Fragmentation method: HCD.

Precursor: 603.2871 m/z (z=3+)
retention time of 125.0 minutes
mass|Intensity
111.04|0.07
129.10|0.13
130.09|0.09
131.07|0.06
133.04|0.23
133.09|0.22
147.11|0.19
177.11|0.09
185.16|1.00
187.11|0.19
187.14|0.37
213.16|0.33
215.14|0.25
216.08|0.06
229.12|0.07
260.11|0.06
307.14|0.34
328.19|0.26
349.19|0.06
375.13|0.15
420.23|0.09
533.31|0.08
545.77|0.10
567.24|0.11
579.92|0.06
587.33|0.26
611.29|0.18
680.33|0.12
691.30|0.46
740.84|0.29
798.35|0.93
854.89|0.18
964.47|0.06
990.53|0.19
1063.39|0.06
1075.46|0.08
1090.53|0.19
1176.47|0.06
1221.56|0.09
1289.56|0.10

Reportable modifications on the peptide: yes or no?
Yes, the following: carbamidomethylation on C5 and carbamidomethylation on C15.

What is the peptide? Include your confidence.
VLDVC(+57.02)MGGGDRDILC(+57.02)K, high, 99%

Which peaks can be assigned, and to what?
y1+ = 147.11, y2+ = 307.14, y3+ = 420.23, y4+ = 533.31, y10+ = 1090.53, y10++ = 545.77, y11+ = 1221.56, y11++ = 611.29, y12++ = 691.30, y13++ = 740.84, y14++ = 798.35, y15++ = 854.89, b2+ = 213.16, b3+ = 328.19, y1-H2O+ = 129.10, y1-NH3+ = 130.09, a2+ = 185.16, internal LD = 229.12, internal VC(+57.02) = 260.11, internal DVC(+57.02) = 375.13, immonium C(cam) = 133.04

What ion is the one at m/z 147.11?
m/z 147.11 is y1+: the last residue (K), charge 1+.